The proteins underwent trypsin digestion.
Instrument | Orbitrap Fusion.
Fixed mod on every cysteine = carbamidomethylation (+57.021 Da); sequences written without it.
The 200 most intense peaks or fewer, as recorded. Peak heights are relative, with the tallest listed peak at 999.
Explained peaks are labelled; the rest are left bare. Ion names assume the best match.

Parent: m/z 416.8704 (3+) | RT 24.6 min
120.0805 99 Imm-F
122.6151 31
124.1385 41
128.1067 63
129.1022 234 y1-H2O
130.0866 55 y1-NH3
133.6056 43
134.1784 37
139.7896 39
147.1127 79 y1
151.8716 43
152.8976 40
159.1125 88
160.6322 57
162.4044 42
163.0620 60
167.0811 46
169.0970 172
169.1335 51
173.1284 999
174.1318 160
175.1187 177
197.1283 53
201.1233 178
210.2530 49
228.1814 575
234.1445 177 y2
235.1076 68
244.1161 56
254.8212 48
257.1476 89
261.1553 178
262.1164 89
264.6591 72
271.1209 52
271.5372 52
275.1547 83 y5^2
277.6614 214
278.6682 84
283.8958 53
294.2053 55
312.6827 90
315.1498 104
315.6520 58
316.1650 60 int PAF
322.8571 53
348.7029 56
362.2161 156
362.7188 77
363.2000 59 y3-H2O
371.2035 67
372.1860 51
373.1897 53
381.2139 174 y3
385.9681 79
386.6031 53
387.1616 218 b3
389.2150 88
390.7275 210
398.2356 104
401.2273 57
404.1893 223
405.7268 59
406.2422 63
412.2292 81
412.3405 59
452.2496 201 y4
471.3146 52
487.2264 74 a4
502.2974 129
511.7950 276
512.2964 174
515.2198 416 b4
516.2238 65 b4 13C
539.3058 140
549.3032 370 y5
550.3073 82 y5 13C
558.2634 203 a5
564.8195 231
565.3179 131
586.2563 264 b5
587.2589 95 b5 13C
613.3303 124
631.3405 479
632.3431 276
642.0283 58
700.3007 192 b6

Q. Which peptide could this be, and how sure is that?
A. DRDQANPAFSK, almost certain

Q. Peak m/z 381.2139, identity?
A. The peak at m/z 381.2139 belongs to y3, i.e. the last 3 residues (FSK), charge 1+.

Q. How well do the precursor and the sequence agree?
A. Theoretical m/z 416.8704; mass error -0.1 ppm.